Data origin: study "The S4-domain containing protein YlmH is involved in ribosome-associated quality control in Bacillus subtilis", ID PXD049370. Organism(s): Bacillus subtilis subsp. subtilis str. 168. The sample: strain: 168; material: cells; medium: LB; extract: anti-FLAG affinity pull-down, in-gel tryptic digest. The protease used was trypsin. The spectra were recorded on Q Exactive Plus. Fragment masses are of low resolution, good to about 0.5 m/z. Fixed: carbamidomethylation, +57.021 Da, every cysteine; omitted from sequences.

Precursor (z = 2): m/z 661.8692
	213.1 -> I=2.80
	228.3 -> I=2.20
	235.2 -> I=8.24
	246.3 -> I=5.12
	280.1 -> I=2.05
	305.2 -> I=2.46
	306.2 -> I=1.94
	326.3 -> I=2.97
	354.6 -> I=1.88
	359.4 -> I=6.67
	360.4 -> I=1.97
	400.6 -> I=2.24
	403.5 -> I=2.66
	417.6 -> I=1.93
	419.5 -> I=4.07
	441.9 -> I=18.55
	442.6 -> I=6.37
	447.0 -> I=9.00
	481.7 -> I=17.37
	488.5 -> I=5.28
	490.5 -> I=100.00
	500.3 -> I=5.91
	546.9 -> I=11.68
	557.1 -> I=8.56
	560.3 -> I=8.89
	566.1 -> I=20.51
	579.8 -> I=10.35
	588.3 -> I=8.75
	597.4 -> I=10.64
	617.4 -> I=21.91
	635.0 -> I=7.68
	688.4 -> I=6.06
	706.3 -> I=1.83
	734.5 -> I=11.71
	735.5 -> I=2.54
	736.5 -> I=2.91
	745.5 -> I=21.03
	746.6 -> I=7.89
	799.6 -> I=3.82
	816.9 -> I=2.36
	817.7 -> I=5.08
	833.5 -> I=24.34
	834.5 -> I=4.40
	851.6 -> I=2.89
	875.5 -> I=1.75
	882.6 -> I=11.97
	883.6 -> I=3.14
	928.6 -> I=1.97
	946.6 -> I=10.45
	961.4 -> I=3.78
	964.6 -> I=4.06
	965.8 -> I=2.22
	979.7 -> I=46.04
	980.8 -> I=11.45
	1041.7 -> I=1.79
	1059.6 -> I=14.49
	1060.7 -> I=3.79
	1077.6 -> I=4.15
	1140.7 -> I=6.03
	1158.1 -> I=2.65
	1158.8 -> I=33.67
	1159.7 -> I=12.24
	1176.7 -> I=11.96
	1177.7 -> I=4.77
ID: ETLPHKEEIVK (very high)
PTMs: none
Molecular formula: C59H99N15O19
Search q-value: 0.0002
Protein match: Uncharacterized RNA methyltransferase YfjO (yfjO, O31545)
Location: 230-240
Species: Bacillus subtilis
Precursor neutral mass: 1321.724 Da
Annotated peaks:
490.5: y8^2
979.7: y8
1158.8: b10-H2O
617.4: y5
745.5: y6
441.9: y7^2
1059.6: b9-H2O
882.6: y7
1176.7: b10
546.9: y9^2
980.8: y8+i
597.4: y10^2
946.6: b8-H2O
560.3: b5-H2O
746.6: y6+i
359.4: y3
688.4: b6-H2O
246.3: y2
1177.7: b10+i
1077.6: b9
964.6: b8
883.6: y7+i
326.3: b3-H2O
213.1: b2-H2O
965.8: b8+i
228.3: y2-H2O
360.4: y3+i